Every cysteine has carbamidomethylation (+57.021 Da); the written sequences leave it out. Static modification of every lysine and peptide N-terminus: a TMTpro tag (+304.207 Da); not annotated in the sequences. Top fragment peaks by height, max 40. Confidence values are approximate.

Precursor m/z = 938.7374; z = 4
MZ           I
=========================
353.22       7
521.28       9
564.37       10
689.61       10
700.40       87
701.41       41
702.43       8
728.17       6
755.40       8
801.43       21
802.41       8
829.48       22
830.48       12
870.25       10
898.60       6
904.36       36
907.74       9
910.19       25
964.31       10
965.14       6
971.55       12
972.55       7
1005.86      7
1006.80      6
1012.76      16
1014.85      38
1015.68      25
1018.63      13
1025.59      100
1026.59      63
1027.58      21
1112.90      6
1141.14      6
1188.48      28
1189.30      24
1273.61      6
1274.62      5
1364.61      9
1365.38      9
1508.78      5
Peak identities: 700.40 is y6, 801.43 is y7 +T, 971.55 is y9 +GL, 728.17 is y14 2+, 1188.48 is y24 2+, 1364.61 is y28 2+, 564.37 is b3 +GAM, 829.48 is b6 +PPA, 1025.59 is b8 +PV, 689.61 is b12 2+, 1018.63 is b20 2+, 898.60 is a7, 701.41 is y6 iso1, 802.41 is y7 iso1, 830.48 is b6 iso1, 972.55 is y9 iso1, 1026.59 is b8 iso1
Potential peptides:
1. GAMPPAPVPPGTPAPPGPAAMMPDGTLGLTPPTTER | strong, 90%
Chemical formula: C160[13C]7H268N40[15N]2O49S3 | Calculated monoisotopic mass: 3750.9108 Da | Explained intensity: 60% | Bond coverage: 9 of 35 | Measured neutral mass: 3750.920 Da | Stretches of unproven order: G1-M3, P4-A6, P7-V8, P9-T12, P13-A20, P23-L27, G28-L29, P31-R36

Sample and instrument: The sample comes from Rattus norvegicus. Study of how the GLP-1 receptor agonist liraglutide changes the proteome and phosphoproteome of the rat neurointermediate lobe of the pituitary. Male and female rats received liraglutide or saline vehicle, either once (4 h) or daily for 14 days. Samples were TMT-labelled, pooled and fractionated. Experimental condition: material: neurointermediate lobe of pituitary; strain: Sprague Dawley; fraction: 12. The peptides result from digestion with trypsin. Fragmentation: CID; instrument: Orbitrap Fusion Lumos. Fragment masses are of low resolution, good to about 0.5 m/z.